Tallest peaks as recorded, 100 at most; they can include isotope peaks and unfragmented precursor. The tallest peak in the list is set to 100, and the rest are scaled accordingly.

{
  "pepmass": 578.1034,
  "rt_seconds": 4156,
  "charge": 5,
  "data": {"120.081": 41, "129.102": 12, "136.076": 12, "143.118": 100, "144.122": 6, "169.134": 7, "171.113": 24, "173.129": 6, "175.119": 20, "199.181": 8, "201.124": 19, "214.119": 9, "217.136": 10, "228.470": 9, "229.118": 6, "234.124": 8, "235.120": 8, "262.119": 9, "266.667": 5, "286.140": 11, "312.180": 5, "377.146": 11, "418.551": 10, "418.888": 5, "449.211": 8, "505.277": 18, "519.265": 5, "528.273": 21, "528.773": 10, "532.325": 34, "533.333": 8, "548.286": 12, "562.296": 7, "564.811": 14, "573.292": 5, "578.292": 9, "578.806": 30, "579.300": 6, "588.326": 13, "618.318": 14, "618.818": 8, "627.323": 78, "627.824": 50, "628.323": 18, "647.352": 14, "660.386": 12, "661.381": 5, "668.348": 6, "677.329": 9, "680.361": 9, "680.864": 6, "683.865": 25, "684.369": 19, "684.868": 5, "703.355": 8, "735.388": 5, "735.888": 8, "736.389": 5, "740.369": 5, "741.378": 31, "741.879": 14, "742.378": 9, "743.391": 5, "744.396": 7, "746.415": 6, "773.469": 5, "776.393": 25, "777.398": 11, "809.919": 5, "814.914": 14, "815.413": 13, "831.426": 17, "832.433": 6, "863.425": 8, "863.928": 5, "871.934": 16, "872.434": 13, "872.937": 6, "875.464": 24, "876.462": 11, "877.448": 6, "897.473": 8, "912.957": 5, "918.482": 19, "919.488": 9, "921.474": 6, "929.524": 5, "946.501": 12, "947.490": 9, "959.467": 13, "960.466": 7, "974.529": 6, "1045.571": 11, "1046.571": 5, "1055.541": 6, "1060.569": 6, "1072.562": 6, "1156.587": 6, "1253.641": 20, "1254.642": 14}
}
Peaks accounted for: 120.081 imm(F) | 136.076 imm(Y) | 143.118 a2 | 144.122 a2 iso1 | 171.113 b2 | 175.119 y1 | 201.124 int. LD-CO | 214.119 int. VN | 229.118 int. LD | 234.124 int. NF-CO | 235.120 y5(3+) | 262.119 int. NF | 286.140 b3 | 312.180 y2 | 377.146 int. NFD | 418.551 y10(3+) | 418.888 y10(3+) iso1 | 519.265 y8-H2O(2+) | 528.273 y8(2+) | 528.773 y8(2+) iso1 | 548.286 int. PHVDV | 588.326 y4 | 618.318 y10-H2O(2+) | 618.818 y10-H2O(2+) iso1 | 627.323 y10(2+) | 627.824 y10(2+) iso1 | 628.323 y10(2+) iso2 | 647.352 int. PHVDVV | 683.865 y11(2+) | 684.369 y11(2+) iso1 | 684.868 y11(2+) iso2 | 703.355 y5 | 741.378 y12(2+) | 741.879 y12(2+) iso1 | 742.378 y12(2+) iso2 | 814.914 y13(2+) | 815.413 y13(2+) iso1 | 863.425 y14-NH3(2+) | 863.928 y14-NH3(2+) iso1 | 871.934 y14(2+) | 872.434 y14(2+) iso1 | 872.937 y14(2+) iso2 | 912.957 y15-NH3(2+) | 918.482 y7 | 919.488 y7 iso1 | 921.474 y15(2+) | 946.501 b9 | 1045.571 b10 | 1046.571 b10 iso1 | 1055.541 y8 | 1156.587 y9 | 1253.641 y10 | 1254.642 y10 iso1
Call: GLDIPHVDVVVNFDIPTHSKDYIHR (0.99)
PTMs: none
Precursor error: -0.6 ppm
Matched intensity: 65%
Bond coverage: 16 of 24
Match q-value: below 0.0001
Observed mass: 2885.481 Da
Order not fixed by the main ion series: G1-L2, I4-V9, S19-K20, Y22-I23

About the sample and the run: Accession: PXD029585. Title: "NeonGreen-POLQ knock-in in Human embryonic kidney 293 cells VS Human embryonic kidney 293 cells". Organism: Homo sapiens. Sample details: strain: HEK-293T; material: nuclear extract; extract: mNeonGreen-Trap immunoprecipitation. Cleaved with trypsin. The measurements used Orbitrap Exploris 480 as the mass spectrometer and HCD for fragmentation.